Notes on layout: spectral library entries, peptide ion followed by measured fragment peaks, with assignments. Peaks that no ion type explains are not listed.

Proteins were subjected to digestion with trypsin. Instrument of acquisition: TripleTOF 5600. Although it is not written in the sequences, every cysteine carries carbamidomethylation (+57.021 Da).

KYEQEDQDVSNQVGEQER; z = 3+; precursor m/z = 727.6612
    175.122 / 8 [y1]
    304.163 / 12 [y2]
    330.145 / 7 [internal-SNQ]
    403.197 / 8 [b3-H2O]
    532.250 / 7 [b4-NH3]
    561.264 / 13 [y4]
    600.289 / 5 [y5-H2O]
    618.287 / 100 [y5]
    678.321 / 8 [b5]
    717.350 / 63 [y6]
    732.826 / 7 [b12²⁺]
    782.356 / 16 [b13²⁺]
    793.344 / 10 [b6]
    828.383 / 4 [y7-NH3]
    845.433 / 21 [y7]
    921.405 / 4 [b7]
    959.471 / 14 [y8]
    1019.400 / 5 [b8-NH3]
    1029.451 / 10 [y9-NH3]
    1036.439 / 10 [b8]
    1046.513 / 18 [y9]
    1222.516 / 3 [b10]
Certainty: 0.99

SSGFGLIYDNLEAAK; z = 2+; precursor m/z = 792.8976
    120.081 / 9 [imm F]
    129.101 / 3 [y1-H2O]
    136.078 / 3 [imm Y]
    147.115 / 3 [y1]
    157.059 / 5 [b2-H2O]
    205.098 / 5 [internal-GF]
    214.083 / 9 [b3-H2O]
    218.152 / 6 [y2]
    232.096 / 7 [b3]
    289.185 / 12 [y3]
    351.167 / 13 [a4]
    375.203 / 5 [internal-GFGL]
    379.163 / 9 [b4]
    418.172 / 8 [b5-H2O]
    418.226 / 14 [y4]
    436.189 / 8 [b5]
    521.272 / 10 [a6]
    531.253 / 18 [b6-H2O]
    531.312 / 10 [y5]
    549.265 / 15 [b6]
    634.353 / 8 [a7]
    644.330 / 8 [b7-H2O]
    645.351 / 17 [y6]
    662.350 / 19 [b7]
    705.860 / 4 [y13²⁺]
    760.387 / 20 [y7]
    825.408 / 4 [b8]
    905.426 / 4 [y8-H2O]
    922.436 / 2 [b9-H2O]
    923.443 / 96 [y8]
    940.449 / 3 [b9]
    1036.524 / 65 [y9]
    1149.625 / 15 [y10]
    1206.629 / 39 [y11]
    1296.623 / 1 [b12]
    1353.718 / 3 [y12]
    1367.627 / 4 [b13]
    1438.694 / 3 [b14]
    1584.794 / 100 [prec]
Certainty: 0.99

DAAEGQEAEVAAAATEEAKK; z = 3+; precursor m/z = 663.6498
    159.077 / 58 [a2]
    169.062 / 11 [b2-H2O]
    258.110 / 100 [b3]
    297.121 / 28 [internal-EGQ-H2O]
    315.128 / 13 [internal-EGQ]
    369.136 / 9 [b4-H2O]
    387.148 / 40 [b4]
    426.154 / 12 [b5-H2O]
    475.294 / 14 [y4]
    604.334 / 9 [y5]
    705.380 / 25 [y6]
    776.413 / 45 [y7]
    801.906 / 34 [y16²⁺]
    847.451 / 40 [y8]
    918.485 / 60 [y9]
    989.519 / 86 [y10]
    1088.611 / 31 [y11]
    1200.596 / 2 [y12-NH3]
    1217.640 / 6 [y12]
    1288.665 / 11 [y13]
    1417.715 / 14 [y14]
Certainty: 0.99

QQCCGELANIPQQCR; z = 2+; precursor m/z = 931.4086
    240.096 / 1 [b2-NH3]
    257.128 / 2 [b2]
    321.067 / 1 [internal-CC]
    335.155 / 3 [y2]
    347.100 / 2 [internal-CGE]
    399.150 / 1 [b3-H2O]
    400.134 / 5 [b3-NH3]
    417.151 / 4 [b3]
    463.207 / 3 [y3]
    560.166 / 2 [b4-NH3]
    591.260 / 1 [y4]
    671.282 / 3 [y5-NH3]
    688.317 / 100 [y5]
    746.218 / 8 [b6-NH3]
    763.252 / 1 [b6]
    801.409 / 10 [y6]
    859.310 / 6 [b7-NH3]
    876.344 / 2 [b7]
    915.440 / 11 [y7]
    947.364 / 4 [b8]
    969.466 / 2 [y8-NH3]
    986.486 / 20 [y8]
    1044.400 / 1 [b9-NH3]
    1061.411 / 2 [b9]
    1099.563 / 9 [y9]
    1156.482 / 1 [b10-H2O]
    1157.472 / 22 [b10-NH3]
    1174.496 / 12 [b10]
    1285.628 / 5 [y11]
    1605.672 / 4 [y13]
Certainty: 0.99

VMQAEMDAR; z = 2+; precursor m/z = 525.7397
    101.071 / 9 [imm Q]
    104.055 / 17 [imm M]
    158.093 / 14 [y1-NH3]
    175.120 / 21 [y1]
    203.122 / 49 [a2]
    229.133 / 14 [y2-NH3]
    231.117 / 23 [b2]
    246.156 / 100 [y2]
    260.107 / 15 [internal-MQ]
    311.137 / 8 [y5²⁺]
    359.176 / 12 [b3]
    361.184 / 19 [y3]
    492.224 / 35 [y4]
    603.252 / 10 [y5-H2O]
    621.264 / 39 [y5]
    675.276 / 5 [y6-NH3]
    692.298 / 86 [y6]
    802.355 / 17 [y7-H2O]
    803.344 / 28 [y7-NH3]
    820.372 / 81 [y7]
    951.403 / 17 [y8]
Certainty: 0.99

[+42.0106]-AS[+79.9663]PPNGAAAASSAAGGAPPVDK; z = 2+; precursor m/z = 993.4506
    262.138 / 5 [y2]
    280.129 / 9 [b3-H3PO4]
    409.206 / 3 [internal-PPVD]
    458.262 / 2 [y4]
    491.226 / 3 [b5-H3PO4]
    537.302 / 3 [y5-H2O]
    548.253 / 6 [b6-H3PO4]
    555.310 / 100 [y5]
    619.279 / 8 [b7-H3PO4]
    626.347 / 6 [y6]
    646.216 / 2 [b6]
    683.369 / 5 [y7]
    690.304 / 8 [b8-H3PO4]
    717.242 / 3 [b7]
    740.389 / 12 [y8]
    761.367 / 4 [b9-H3PO4]
    788.294 / 6 [b8]
    811.429 / 7 [y9]
    832.402 / 5 [b10-H3PO4]
    853.419 / 7 [y20²⁺]
    859.328 / 4 [b9]
    882.459 / 3 [y10]
    930.374 / 5 [b10]
    936.932 / 4 [y21²⁺]
    944.459 / 12 [prec-H3PO4²⁺]
    969.502 / 4 [y11]
    984.448 / 3 [prec-H2O²⁺]
    1056.542 / 11 [y12]
    1148.551 / 2 [b14-H3PO4]
    1198.586 / 7 [y14]
    1246.501 / 4 [b14]
    1262.551 / 2 [b16-H3PO4]
    1269.619 / 7 [y15]
    1333.619 / 8 [b17-H3PO4]
    1397.724 / 2 [y17]
    1413.599 / 3 [b17-H2O]
    1431.588 / 15 [b17]
Certainty: 0.99